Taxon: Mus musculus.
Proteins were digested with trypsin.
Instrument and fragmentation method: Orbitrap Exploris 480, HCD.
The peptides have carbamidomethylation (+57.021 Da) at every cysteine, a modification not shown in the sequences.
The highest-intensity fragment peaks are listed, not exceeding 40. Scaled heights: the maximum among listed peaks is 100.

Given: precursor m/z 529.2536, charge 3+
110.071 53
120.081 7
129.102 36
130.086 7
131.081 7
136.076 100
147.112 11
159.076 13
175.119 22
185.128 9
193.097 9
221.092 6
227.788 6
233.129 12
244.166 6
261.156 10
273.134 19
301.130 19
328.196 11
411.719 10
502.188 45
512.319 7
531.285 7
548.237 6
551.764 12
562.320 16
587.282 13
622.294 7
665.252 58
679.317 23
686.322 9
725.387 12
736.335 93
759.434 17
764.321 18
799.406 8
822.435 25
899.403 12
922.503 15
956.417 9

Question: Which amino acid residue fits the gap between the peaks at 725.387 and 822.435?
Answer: The step is 97.048; proline (P) has residue mass 97.053 and matches it.

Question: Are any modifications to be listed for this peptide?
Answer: No reportable modification.

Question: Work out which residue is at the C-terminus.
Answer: K, that is, lysine.

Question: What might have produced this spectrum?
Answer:
1. DRDDYVPYTGEKK - very high, 99%

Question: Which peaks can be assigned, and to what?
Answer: y1-H2O = 129.102 | y1-NH3 = 130.086 | imm(Y) = 136.076 | y1 = 147.112 | y7++ = 411.719 | b4 = 502.188 | PYTGE internal = 548.237 | y5 = 562.320 | b5 = 665.252 | y6 = 725.387 | b6 = 764.321 | y7 = 822.435

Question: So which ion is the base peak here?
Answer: m/z 136.076 is due to imm(Y), that is, the immonium ion of tyrosine.